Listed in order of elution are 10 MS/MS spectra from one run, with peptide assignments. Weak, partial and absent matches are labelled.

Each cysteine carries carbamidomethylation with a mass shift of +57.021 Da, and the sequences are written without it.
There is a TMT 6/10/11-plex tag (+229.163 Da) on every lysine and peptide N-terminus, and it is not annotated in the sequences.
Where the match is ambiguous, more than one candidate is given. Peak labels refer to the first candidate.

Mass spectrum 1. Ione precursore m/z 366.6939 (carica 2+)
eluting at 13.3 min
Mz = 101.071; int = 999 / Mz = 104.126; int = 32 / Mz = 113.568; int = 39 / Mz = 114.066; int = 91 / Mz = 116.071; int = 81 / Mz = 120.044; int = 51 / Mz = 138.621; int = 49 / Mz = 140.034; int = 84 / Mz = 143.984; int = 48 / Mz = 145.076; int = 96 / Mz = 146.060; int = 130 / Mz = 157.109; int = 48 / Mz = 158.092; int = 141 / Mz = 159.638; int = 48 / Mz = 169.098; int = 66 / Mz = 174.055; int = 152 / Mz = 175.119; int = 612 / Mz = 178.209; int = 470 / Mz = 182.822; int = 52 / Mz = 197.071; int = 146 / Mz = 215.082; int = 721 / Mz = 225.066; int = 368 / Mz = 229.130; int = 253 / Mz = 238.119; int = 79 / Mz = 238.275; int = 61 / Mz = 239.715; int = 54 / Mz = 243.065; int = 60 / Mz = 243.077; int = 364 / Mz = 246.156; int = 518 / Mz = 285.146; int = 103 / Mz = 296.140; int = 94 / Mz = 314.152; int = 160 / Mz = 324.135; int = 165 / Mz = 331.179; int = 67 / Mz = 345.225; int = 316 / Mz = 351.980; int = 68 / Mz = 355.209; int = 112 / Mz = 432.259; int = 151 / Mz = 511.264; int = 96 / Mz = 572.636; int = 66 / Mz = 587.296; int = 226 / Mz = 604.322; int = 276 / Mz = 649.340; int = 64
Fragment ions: no assignments
Assignment: no reliable match
Precursor neutral mass: 731.373 Da

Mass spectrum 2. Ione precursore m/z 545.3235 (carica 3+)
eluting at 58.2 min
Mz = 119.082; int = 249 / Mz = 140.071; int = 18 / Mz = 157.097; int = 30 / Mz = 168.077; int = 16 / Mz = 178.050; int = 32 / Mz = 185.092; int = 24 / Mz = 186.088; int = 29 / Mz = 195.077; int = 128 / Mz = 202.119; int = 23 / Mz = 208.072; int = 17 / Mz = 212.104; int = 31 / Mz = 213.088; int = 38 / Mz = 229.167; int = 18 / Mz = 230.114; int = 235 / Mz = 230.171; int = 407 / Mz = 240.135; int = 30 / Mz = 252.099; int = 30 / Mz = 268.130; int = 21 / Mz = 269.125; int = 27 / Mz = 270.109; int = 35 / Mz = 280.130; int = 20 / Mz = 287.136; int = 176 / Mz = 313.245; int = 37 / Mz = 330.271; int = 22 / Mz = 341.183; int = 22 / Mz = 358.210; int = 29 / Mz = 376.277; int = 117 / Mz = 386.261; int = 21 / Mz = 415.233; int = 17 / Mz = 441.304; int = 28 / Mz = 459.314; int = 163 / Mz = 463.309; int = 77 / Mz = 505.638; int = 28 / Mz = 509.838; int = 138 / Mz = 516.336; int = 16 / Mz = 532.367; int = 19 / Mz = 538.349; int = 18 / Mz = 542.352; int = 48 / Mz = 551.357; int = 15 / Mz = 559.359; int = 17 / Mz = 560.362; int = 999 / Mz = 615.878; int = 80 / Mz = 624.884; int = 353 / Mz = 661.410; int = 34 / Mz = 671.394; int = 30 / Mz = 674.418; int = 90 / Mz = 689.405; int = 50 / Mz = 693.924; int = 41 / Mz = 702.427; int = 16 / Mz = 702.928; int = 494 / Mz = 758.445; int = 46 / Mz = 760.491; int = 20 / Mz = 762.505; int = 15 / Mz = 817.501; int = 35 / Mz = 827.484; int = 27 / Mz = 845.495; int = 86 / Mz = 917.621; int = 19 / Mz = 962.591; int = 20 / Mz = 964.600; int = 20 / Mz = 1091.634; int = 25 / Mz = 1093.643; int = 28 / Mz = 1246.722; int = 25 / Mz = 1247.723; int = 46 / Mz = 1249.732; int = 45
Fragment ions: no assignments
Assignment: not identified
Precursor neutral mass: 1632.949 Da

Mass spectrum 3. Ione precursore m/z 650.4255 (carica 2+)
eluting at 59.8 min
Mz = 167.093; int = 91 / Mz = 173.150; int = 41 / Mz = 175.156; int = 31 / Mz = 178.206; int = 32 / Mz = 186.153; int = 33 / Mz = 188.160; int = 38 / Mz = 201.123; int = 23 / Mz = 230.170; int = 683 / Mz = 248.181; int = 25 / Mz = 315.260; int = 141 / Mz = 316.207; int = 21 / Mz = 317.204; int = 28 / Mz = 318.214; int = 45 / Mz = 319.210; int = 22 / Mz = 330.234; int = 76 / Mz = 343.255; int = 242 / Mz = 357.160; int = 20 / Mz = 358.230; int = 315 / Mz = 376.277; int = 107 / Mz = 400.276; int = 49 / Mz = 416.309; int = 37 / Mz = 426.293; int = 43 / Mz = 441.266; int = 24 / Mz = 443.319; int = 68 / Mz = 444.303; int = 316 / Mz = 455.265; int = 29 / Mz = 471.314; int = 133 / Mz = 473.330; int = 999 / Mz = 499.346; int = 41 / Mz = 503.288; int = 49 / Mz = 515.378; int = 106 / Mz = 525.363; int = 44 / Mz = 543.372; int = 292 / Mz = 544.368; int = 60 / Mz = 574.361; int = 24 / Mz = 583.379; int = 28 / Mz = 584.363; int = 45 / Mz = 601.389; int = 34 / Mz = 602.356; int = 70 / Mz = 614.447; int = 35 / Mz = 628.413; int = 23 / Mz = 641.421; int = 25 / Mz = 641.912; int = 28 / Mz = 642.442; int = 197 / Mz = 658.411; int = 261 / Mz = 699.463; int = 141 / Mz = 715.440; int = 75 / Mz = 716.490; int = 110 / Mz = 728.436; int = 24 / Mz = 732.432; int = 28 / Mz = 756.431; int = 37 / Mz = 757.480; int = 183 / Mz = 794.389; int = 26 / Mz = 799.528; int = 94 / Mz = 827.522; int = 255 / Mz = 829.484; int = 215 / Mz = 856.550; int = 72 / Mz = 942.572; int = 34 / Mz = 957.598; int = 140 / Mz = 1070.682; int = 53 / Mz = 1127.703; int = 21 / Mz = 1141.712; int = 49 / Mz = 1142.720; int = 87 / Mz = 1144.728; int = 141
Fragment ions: no assignments
Assignment: unassigned
Precursor neutral mass: 1298.836 Da

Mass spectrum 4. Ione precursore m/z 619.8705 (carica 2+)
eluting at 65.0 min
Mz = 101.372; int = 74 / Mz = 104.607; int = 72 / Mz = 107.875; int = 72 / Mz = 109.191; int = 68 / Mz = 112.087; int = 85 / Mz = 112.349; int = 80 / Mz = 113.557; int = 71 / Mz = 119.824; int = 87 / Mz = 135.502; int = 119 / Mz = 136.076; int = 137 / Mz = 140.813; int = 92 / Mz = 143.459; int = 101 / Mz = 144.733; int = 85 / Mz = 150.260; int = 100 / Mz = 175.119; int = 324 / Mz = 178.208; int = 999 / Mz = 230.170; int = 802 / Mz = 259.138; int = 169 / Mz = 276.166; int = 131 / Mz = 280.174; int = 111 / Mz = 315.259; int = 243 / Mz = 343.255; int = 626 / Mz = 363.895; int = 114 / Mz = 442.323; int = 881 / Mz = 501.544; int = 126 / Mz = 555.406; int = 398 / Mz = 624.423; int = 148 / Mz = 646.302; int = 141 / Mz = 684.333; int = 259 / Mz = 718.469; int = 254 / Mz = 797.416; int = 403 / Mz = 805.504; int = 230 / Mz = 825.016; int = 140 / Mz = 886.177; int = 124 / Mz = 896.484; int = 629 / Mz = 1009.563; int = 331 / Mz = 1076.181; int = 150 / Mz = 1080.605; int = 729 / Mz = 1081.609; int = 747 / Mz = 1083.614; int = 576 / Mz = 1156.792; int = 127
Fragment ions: imm. R-NH3 at 112.087; imm. Y at 136.076; y1 at 175.119; tag ion at 230.170; y2-NH3 at 259.138; y2 at 276.166; a1 at 315.259; b1 at 343.255; b2 at 442.323; b3 at 555.406; y6 at 684.333; b4 at 718.469; y7 at 797.416; b5 at 805.504; y8 at 896.484
Assignment: IVIYSASTR (prob. 60%); or VIIYSASTR (prob. 15%)
Precursor neutral mass: 1237.726 Da

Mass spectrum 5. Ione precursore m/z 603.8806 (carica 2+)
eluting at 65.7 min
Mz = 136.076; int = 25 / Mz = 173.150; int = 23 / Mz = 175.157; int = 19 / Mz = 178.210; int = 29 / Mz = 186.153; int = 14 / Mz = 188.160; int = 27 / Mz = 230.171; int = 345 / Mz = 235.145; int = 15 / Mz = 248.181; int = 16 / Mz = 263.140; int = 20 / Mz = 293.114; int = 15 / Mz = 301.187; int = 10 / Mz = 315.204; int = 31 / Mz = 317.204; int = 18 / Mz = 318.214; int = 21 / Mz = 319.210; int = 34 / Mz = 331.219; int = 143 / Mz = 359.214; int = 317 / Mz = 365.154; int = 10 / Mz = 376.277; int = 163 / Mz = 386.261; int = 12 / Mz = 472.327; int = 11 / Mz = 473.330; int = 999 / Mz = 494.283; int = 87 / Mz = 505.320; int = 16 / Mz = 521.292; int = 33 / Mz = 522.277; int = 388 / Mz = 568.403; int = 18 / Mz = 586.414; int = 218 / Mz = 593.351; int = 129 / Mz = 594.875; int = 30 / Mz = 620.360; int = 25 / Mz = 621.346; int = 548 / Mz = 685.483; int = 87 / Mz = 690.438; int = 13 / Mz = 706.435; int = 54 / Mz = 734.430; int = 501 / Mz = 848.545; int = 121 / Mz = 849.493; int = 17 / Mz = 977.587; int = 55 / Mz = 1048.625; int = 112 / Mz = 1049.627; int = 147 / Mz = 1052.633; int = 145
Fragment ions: no assignments
Assignment: unidentified
Precursor neutral mass: 1205.747 Da

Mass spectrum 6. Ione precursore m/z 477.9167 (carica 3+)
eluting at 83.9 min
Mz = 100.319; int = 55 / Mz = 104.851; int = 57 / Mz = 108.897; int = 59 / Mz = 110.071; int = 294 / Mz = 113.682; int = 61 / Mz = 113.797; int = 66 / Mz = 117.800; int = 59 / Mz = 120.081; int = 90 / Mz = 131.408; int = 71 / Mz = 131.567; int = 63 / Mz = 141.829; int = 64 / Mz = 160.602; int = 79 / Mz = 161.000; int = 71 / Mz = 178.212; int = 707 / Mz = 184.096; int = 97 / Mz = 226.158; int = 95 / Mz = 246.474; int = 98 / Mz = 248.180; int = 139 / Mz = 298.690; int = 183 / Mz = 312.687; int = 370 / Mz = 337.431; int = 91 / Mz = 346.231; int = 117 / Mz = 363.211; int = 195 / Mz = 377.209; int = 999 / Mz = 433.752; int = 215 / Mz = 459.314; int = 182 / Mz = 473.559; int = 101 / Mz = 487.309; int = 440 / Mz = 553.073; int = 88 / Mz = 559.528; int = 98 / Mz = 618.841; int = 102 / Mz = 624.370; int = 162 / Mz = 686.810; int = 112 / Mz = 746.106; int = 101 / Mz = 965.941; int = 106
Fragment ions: no assignments
Assignment: none found
Precursor neutral mass: 1430.728 Da

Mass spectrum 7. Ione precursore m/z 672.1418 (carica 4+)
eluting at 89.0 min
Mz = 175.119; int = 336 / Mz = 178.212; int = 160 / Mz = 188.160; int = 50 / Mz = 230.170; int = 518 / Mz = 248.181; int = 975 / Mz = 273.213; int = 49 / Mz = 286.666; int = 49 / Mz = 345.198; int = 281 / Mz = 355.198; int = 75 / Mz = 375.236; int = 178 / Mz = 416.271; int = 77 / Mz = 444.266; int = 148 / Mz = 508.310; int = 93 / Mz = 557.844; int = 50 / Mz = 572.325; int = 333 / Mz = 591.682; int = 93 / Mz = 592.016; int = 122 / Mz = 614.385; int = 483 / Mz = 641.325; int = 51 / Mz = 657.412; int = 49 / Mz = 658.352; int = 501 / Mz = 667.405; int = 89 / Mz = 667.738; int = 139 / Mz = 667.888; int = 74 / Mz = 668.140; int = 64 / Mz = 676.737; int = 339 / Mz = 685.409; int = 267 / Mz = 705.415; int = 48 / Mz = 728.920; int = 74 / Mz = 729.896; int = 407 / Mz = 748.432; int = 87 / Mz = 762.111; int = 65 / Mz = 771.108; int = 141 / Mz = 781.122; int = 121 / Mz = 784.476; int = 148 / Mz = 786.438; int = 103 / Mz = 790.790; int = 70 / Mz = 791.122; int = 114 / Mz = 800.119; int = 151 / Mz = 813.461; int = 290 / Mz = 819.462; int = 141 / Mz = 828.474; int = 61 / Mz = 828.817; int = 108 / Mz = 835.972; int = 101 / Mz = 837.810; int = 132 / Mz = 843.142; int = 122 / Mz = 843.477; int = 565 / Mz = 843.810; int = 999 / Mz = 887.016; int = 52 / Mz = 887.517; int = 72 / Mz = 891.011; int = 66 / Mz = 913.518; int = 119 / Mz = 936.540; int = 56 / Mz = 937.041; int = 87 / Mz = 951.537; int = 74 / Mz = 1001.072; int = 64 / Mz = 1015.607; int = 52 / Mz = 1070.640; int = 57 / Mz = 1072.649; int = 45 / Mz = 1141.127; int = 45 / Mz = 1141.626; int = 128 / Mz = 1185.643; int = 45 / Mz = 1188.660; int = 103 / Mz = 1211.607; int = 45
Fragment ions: no assignments
Assignment: no confident match
Precursor neutral mass: 2684.538 Da

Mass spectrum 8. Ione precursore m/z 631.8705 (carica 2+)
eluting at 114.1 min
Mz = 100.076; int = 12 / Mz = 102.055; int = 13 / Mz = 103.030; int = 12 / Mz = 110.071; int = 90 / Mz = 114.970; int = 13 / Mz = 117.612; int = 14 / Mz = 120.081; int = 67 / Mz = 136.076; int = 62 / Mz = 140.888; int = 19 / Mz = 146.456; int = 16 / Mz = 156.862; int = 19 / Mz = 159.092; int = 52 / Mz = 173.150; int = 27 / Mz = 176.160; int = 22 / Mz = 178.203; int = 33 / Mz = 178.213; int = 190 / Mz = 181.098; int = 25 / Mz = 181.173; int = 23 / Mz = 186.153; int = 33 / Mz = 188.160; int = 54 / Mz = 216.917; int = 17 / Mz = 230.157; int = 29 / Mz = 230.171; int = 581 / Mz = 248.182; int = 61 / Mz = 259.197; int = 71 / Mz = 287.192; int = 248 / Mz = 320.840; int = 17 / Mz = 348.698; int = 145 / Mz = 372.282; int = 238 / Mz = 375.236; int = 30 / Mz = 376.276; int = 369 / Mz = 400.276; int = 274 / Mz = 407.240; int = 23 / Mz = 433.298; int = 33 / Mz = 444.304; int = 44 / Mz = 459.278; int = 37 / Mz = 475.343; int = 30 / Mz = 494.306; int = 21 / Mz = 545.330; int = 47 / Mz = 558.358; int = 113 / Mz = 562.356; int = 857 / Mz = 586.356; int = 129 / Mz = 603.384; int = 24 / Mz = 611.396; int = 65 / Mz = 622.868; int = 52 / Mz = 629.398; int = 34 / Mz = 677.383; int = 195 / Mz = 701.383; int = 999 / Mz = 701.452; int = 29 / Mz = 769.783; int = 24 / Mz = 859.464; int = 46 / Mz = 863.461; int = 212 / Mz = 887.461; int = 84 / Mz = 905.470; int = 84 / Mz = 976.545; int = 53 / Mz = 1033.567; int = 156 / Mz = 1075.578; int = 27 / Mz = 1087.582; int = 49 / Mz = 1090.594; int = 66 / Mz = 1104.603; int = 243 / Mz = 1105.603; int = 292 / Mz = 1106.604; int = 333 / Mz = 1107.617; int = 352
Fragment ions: no assignments
Assignment: unidentified
Precursor neutral mass: 1261.726 Da

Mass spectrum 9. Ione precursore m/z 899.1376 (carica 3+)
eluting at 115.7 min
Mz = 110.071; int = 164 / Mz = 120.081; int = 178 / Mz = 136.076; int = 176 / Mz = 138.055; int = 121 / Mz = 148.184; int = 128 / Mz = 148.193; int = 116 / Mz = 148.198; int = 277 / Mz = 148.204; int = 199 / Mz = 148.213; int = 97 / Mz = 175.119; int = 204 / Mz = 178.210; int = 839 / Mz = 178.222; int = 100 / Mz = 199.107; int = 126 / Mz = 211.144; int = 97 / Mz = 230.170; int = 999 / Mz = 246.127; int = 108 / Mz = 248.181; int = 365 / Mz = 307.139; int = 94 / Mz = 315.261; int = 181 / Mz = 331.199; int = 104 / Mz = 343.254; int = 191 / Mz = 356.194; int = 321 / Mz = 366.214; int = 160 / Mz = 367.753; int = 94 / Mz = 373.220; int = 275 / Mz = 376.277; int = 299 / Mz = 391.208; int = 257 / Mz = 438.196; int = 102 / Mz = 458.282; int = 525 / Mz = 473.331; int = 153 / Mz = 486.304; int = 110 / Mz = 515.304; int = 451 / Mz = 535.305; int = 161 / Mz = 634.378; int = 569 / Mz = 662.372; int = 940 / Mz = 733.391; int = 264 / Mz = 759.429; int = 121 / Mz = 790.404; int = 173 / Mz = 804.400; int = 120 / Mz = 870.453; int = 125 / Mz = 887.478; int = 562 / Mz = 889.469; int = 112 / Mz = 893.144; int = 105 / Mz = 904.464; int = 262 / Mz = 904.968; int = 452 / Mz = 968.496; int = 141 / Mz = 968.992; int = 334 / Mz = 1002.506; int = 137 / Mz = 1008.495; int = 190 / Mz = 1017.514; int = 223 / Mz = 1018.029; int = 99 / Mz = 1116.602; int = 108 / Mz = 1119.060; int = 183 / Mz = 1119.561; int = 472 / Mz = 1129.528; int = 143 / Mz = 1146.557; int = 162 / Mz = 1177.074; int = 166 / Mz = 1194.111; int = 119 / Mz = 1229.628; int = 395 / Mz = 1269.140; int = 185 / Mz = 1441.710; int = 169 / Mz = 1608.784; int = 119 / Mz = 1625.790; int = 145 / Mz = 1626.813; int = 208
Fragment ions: no assignments
Assignment: no peptide assigned
Precursor neutral mass: 2694.391 Da

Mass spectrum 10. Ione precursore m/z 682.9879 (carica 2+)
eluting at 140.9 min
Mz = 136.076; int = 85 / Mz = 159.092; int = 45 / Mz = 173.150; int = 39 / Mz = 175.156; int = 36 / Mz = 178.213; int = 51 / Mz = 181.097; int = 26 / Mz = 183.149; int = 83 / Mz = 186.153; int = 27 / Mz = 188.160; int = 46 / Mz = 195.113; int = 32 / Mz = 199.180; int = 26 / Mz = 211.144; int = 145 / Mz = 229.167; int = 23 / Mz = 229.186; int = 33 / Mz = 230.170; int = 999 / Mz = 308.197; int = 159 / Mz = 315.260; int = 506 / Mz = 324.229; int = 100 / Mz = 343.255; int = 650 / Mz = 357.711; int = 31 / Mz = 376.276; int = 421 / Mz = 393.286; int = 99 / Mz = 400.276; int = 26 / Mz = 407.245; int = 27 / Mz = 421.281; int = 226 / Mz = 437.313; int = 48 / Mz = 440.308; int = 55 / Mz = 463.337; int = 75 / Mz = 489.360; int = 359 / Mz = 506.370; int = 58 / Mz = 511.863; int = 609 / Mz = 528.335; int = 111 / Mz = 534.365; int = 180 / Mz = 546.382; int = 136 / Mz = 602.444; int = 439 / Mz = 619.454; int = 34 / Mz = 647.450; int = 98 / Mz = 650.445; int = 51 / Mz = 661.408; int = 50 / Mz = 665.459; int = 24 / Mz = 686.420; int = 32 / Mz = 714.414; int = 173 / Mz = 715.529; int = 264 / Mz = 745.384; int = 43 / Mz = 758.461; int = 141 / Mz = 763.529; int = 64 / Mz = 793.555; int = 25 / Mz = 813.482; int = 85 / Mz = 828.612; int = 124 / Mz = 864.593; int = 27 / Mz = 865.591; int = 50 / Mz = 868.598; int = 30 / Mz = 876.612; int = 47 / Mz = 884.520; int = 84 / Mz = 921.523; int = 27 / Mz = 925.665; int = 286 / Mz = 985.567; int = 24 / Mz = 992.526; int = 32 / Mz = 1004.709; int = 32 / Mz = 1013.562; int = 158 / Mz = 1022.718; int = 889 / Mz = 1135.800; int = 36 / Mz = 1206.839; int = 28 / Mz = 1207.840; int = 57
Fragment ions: int. PL-CO at 183.149; int. PP at 195.113; int. PL at 211.144; tag ion at 230.170; int. PPL at 308.197; a1 at 315.260; int. PLI at 324.229; b1 at 343.255; y1 at 376.276; int. PPLI at 421.281; int. PLIL at 437.313; b2 at 440.308; y6++ at 463.337; y2 at 489.360; y7++ at 511.863; int. PPLIL at 534.365; y3 at 602.444; int. PPLILL at 647.450; b4 at 650.445; y4 at 715.529; b5 at 763.529; y5 at 828.612; b6 at 876.612; y6 at 925.665; y7 at 1022.718
Assignment: LPPLILLK (prob. 95%)
Calculated monoisotopic mass: 1363.9572 Da
Taxon: Felis catus
Precursor neutral mass: 1363.961 Da
Residues the ladder does not order: none

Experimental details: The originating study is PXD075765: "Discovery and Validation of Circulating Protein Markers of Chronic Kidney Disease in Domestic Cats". The material is from Felis catus. Digestion enzyme: trypsin. The measurements were made on Orbitrap Fusion Lumos.